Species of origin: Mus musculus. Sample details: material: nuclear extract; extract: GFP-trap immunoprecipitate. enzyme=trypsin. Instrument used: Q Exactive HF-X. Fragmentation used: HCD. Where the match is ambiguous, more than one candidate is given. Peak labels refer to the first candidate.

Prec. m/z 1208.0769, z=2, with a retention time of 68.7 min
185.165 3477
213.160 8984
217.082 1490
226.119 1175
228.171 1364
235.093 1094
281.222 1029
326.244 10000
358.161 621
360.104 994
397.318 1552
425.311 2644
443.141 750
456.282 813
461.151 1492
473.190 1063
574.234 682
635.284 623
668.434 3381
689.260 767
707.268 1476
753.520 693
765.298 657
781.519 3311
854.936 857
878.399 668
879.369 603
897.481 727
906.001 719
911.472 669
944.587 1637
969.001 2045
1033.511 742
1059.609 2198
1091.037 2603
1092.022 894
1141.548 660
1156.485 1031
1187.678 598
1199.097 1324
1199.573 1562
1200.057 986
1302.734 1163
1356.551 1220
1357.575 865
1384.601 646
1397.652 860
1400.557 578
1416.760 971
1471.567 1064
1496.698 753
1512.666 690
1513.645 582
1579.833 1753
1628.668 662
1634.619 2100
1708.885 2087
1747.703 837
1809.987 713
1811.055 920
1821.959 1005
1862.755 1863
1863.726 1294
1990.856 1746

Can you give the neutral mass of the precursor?
The value is 2414.139 Da, the product of (m/z − 1.00728) and 2.

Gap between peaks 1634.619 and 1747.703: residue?
Here the gap is 113.084, a match for leucine or isoleucine (L/I) with its residue mass of 113.084.

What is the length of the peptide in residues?
It contains 20 residues.

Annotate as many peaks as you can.
y2 235.093, y6 707.268, y11 1356.551, y12 1471.567, y13 1634.619, y14 1747.703, y15 1862.755, y16 1990.856, b2 213.160, b3 326.244, b4 425.311, b6 668.434, b7 781.519, b8 944.587, b9 1059.609, b11 1302.734, b12 1416.760, b13 1579.833, b14 1708.885, b14++ 854.936, b15 1821.959, b15++ 911.472, b16++ 969.001, b17++ 1033.511, b18++ 1091.037, b19++ 1141.548, y2-H2O 217.082, y4-H2O 461.151, y6-H2O 689.260, a2 185.165, a4 397.318, a7 753.520, precursor-NH3++ 1199.573, int. VK 228.171, int. ELD 358.161, int. DED 360.104, int. LVKD 456.282, int. LDED 473.190

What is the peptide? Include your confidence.
VLLVKDIYDKDNYELDEDTD
Est. probability: 99%

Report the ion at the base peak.
The ion observed at m/z 326.244 is b3. It represents the first 3 residues (VLL), charge 1+.

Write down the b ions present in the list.
b2, b3, b4, b6, b7, b8, b9, b11, b12, b13, b14, b15, b16, b17, b18 and b19.

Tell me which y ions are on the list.
y2, y6, y11, y12, y13, y14, y15 and y16.